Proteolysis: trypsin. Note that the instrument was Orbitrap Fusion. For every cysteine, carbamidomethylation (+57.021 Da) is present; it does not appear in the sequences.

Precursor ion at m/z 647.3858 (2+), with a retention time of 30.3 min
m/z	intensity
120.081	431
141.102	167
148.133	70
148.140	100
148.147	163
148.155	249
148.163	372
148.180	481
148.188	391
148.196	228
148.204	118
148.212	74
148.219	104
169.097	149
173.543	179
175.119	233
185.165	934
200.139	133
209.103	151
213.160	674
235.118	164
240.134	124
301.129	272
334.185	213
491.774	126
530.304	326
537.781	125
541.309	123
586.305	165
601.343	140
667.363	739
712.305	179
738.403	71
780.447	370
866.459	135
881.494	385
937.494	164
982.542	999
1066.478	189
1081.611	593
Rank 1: VLVTTLHQNLR (0.99)
Modifications: none
Chemical formula: C57H100N18O16
Precursor error: +0.4 ppm
Explained intensity: 52%
Bond coverage: 7 of 10
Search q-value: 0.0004
Precursor neutral mass: 1292.757 Da
Order not shown by the fragments: V1-L2, Q8-L10
Fragment assignments:
120.081	431	unknown
141.102	167	unknown
148.133	70	unknown
148.140	100	unknown
148.147	163	unknown
148.155	249	unknown
148.163	372	unknown
148.180	481	unknown
148.188	391	unknown
148.196	228	unknown
148.204	118	unknown
148.212	74	unknown
148.219	104	unknown
169.097	149	unknown
173.543	179	unknown
175.119	233	y1
185.165	934	a2
200.139	133	unknown
209.103	151	unknown
213.160	674	b2
235.118	164	unknown
240.134	124	unknown
301.129	272	unknown
334.185	213	y5(2+)
491.774	126	y8(2+)
530.304	326	y4
537.781	125	unknown
541.309	123	y9(2+)
586.305	165	unknown
601.343	140	unknown
667.363	739	y5
712.305	179	unknown
738.403	71	unknown
780.447	370	y6
866.459	135	unknown
881.494	385	y7
937.494	164	unknown
982.542	999	y8
1066.478	189	unknown
1081.611	593	y9